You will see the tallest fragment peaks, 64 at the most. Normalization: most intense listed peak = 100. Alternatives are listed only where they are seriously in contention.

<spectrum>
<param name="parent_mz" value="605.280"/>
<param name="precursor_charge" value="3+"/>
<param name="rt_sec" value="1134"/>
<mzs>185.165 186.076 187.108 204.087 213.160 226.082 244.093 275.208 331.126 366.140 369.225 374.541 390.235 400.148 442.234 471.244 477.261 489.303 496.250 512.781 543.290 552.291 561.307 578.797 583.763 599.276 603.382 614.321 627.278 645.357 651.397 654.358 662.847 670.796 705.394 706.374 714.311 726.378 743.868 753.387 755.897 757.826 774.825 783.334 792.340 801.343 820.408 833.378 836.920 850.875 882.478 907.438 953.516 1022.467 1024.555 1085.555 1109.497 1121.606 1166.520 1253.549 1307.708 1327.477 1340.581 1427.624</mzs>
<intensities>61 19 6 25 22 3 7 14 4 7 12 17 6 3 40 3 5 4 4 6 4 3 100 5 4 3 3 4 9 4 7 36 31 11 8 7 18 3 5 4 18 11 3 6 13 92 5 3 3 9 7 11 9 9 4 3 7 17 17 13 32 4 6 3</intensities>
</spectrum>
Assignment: LVSSSSSGSDSDSEVDKK
ID confidence: confident, 99%
Molecular formula: C71H120N20O35
Monoisotopic mass: 1812.8225 Da
Share of listed intensity explained: 42%
Backbone bonds with an ion: 14 of 17
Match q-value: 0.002
From protein: Activated RNA polymerase II transcriptional coactivator p15 (SUB1, P53999)
Neutral mass: 1812.818 Da
Termini: one end was not made by the enzyme
Stretches of unproven order: D12-E14
Peak labels:
* 185.17 = a2
* 187.11 = y3-NH3^2
* 213.16 = b2
* 275.21 = y2
* 390.24 = y3
* 489.30 = y4
* 583.76 = y11^2
* 599.28 = prec-H2O^3
* 627.28 = y12^2
* 670.80 = y13^2
* 714.31 = y14^2
* 757.83 = y15^2
* 792.34 = y16-H2O^2
* 801.34 = y16^2
* 820.41 = y7
* 850.88 = y17^2
* 907.44 = y8
* 1022.47 = y9
* 1109.50 = y10
* 1166.52 = y11
* 1253.55 = y12
* 1340.58 = y13
* 1427.62 = y14

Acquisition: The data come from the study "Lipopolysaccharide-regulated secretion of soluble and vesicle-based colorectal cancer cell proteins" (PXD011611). Species: Homo sapiens. Conditioned medium collected after 18 h ± LPS, concentrated, ultracentrifuged into EV pellet and soluble fraction; SDS-PAGE, lanes cut in 3 slices, in-gel trypsin digestion; nanoLC C18 60 min gradient, Q Exactive top-10 HCD DDA. Sample details: health: colorectal cancer. Proteins were digested with trypsin. These are HCD spectra acquired on Q Exactive.